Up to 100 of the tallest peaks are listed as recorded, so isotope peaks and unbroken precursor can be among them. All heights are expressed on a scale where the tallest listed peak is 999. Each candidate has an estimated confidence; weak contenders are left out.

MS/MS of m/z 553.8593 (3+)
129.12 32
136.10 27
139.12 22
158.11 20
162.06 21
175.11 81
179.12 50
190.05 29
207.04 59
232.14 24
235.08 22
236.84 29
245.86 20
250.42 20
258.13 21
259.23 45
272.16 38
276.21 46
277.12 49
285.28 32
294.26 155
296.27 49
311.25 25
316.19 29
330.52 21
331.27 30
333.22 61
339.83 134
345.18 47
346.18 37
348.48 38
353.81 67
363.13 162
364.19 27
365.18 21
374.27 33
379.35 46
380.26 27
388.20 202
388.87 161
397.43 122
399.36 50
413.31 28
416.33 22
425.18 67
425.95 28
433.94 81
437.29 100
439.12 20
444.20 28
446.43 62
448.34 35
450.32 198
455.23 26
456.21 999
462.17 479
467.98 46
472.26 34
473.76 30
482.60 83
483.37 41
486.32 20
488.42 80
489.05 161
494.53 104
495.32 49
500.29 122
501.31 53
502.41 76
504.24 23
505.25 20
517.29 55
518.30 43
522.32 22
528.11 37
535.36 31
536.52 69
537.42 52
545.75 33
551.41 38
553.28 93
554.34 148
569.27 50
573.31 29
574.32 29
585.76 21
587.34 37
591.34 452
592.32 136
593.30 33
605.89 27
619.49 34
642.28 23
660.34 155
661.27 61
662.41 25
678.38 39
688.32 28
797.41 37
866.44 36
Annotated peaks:
175.11: y1
294.26: b2
363.13: y3 or b3-H3PO4
456.21: y10^3
462.17: b10^3
486.32: b7-H3PO4^2
494.53: y4
500.29: b4-H3PO4
501.31: b4-H3PO4 iso1
591.34: y5
592.32: y5 iso1
660.34: y6-H3PO4
661.27: y6-H3PO4 iso1
Assignment: RHS(+79.97)HS(+79.97)HS(+79.97)PMSTR
Estimated confidence: 0.99
Modifications: phosphorylation on S3, phosphorylation on S5 and phosphorylation on S7
Formula: C56H93N24O27P3S
Mass error: -0.9 ppm
Backbone bonds with an ion: 5 of 11
From protein: Transformer-2 protein homolog beta (Tra2b, P62996)
Protein positions: 93-104
Neutral mass: 1658.556 Da

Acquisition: Organism(s): Mus musculus. Instrument of acquisition: Orbitrap Fusion Lumos. Low-resolution MS/MS; allow 0.5 m/z on fragment masses.